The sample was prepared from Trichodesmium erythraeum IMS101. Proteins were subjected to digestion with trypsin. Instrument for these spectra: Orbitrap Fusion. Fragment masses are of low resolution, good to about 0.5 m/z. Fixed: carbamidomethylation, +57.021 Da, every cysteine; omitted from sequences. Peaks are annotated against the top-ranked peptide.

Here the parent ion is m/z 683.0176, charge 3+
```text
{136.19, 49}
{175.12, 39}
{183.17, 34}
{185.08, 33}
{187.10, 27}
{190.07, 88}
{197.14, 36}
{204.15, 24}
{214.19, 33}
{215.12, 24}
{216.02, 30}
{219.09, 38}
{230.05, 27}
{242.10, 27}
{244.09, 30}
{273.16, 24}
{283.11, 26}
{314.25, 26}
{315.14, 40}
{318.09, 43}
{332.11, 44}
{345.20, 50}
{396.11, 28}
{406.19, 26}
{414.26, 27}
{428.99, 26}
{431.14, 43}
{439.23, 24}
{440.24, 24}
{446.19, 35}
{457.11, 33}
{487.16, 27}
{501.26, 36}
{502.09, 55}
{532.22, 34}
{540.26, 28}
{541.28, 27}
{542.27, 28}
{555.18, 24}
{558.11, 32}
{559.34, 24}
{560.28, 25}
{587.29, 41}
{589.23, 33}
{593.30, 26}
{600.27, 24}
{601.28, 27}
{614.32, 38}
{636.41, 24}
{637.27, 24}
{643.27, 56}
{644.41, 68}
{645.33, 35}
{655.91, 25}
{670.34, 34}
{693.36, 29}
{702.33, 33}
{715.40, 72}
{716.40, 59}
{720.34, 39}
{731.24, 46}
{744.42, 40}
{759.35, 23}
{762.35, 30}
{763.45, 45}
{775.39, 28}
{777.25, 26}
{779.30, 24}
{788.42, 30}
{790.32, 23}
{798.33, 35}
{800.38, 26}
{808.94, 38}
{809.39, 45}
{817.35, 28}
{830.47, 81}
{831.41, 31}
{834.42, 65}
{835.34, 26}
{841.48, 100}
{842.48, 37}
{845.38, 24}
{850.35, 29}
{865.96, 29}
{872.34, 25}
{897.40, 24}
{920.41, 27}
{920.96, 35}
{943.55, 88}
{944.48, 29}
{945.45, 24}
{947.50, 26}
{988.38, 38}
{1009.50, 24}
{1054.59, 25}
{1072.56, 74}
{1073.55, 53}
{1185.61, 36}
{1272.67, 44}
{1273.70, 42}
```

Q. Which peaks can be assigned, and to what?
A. b1 (190.07), b2 (318.09), y3 (345.20), y10 3+ (396.11), b3 (431.14), y4 (501.26), b4-H2O (542.27), b4 (560.28), y10 2+ (593.30), b10-H2O 2+ (600.27), y5 (614.32), y6 (715.40), y13 2+ (744.42), b6 (775.39), y14 2+ (809.39), y7 (830.47), y7 isotope (831.41), b7-NH3 (845.38), y15 2+ (865.96), y8 (943.55), y8 isotope (944.48), y9-H2O (1054.59), y9 (1072.56), y9 isotope (1073.55), y10 (1185.61), y11 (1272.67), y11 isotope (1273.70)

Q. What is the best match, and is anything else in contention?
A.
1. [+42.0106]-M[+15.9949]QLESQSLELDTLRPTK | confident, 99%

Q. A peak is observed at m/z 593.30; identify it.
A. The ion at m/z 593.30 is y10 2+, corresponding to the last 10 residues (LELDTLRPTK), charge 2+.

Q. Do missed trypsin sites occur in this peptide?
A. None were missed.

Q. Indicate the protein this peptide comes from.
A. Cyanophycinase (Tery_1964, Q113V8), residues 1 to 17.

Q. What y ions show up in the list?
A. y3, y4, y5, y6, y7, y8, y9, y10, y11, y13, y14 and y15.